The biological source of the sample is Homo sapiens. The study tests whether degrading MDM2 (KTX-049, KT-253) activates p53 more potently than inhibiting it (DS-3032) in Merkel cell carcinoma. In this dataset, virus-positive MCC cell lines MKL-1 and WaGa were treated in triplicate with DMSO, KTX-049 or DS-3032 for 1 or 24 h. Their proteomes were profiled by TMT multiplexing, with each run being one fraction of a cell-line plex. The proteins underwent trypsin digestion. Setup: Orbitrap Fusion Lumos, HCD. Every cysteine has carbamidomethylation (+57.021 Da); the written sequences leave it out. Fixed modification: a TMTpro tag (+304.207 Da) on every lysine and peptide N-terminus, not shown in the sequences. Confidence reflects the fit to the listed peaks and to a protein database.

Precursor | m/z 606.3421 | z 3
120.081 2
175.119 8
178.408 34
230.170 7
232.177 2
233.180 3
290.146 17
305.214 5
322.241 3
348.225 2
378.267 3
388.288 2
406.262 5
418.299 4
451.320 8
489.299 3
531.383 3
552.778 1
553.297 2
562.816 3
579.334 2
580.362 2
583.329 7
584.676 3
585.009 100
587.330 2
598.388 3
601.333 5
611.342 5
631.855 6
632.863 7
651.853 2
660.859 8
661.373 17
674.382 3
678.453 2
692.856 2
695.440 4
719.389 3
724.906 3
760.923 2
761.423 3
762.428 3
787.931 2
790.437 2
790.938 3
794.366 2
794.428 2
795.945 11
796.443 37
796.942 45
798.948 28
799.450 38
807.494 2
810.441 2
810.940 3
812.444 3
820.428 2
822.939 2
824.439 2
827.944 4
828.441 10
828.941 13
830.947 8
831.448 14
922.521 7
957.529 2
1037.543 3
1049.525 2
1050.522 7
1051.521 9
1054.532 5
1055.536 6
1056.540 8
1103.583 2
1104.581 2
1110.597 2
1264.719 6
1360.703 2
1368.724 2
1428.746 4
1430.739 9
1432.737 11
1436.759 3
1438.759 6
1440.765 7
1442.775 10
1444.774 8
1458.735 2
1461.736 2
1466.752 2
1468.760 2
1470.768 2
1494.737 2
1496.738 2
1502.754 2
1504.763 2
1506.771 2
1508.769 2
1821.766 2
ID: unidentified
Observed mass: 1816.004 Da